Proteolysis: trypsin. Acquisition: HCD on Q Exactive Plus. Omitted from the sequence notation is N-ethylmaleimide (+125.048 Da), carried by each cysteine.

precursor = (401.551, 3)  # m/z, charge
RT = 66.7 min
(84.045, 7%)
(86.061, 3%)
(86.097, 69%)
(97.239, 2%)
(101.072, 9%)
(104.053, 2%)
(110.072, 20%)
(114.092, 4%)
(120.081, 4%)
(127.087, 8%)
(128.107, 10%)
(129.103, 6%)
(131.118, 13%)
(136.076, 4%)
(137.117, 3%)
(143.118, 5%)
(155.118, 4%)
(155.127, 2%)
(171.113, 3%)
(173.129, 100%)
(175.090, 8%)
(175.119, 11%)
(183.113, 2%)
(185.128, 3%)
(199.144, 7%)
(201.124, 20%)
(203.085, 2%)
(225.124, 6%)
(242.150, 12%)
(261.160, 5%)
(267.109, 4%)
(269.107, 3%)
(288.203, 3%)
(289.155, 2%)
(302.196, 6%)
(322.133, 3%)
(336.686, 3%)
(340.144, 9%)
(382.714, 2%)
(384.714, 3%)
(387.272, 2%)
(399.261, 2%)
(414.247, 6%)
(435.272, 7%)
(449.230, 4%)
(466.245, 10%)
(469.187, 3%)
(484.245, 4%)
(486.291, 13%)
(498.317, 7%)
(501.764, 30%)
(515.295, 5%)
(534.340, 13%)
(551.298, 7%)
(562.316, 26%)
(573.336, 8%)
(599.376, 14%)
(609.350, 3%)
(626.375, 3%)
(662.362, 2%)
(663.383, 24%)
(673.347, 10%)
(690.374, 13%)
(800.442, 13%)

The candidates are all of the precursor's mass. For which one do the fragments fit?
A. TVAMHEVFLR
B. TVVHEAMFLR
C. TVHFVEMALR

TVAMHEVFLR, labeled A. Count of matched b and y ions: 10 for A, 6 for B and 5 for C.

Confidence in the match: firm, 99%
Peak annotations:
175.119 → y1+
288.203 → y2+
435.272 → y3+
534.340 → y4+
663.383 → y5+
800.442 → y6+
466.245 → y7++
501.764 → y8++
551.298 → y9++
201.124 → b2+
183.113 → b2-H2O+
173.129 → a2+
143.118 → int. VA-CO
171.113 → int. VA
175.090 → int. AM-CO
203.085 → int. AM
261.160 → int. FL
267.109 → int. HE
269.107 → int. MH
340.144 → int. AMH
469.187 → int. AMHE
84.045 → immonium E-H2O
86.097 → immonium L/I
104.053 → immonium M
110.072 → immonium H
120.081 → immonium F